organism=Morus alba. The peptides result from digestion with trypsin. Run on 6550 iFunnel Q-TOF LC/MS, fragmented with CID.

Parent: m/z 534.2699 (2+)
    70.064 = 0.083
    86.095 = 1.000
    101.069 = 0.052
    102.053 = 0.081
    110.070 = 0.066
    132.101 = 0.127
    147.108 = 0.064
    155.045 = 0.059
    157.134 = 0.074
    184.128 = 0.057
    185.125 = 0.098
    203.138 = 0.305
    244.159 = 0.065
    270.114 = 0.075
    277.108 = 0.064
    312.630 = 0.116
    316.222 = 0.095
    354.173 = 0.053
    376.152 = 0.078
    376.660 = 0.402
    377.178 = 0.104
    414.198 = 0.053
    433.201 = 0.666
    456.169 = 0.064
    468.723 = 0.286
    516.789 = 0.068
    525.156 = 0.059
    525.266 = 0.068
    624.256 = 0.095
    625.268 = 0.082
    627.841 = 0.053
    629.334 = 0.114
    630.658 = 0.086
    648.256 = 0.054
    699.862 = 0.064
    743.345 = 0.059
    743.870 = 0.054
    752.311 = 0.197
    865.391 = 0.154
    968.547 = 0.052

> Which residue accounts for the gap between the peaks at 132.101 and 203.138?
Observed difference: 71.037. Matching residue: alanine (A). Residue mass: 71.037.

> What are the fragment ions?
  132.101 y1
  203.138 y2
  316.222 y3
  456.169 b4
  277.108 b5^2+
  624.256 b6
  312.630 b6^2+
  752.311 b7
  376.660 b7^2+
  865.391 b8
  433.201 b8^2+
  468.723 b9^2+
  525.266 p-H2O^2+
  70.064 P immonium
  86.095 L/I immonium
  101.069 Q immonium
  110.070 H immonium

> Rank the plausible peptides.
HGC[+57.0215]TPAQLAL
Chance of being right: 0.99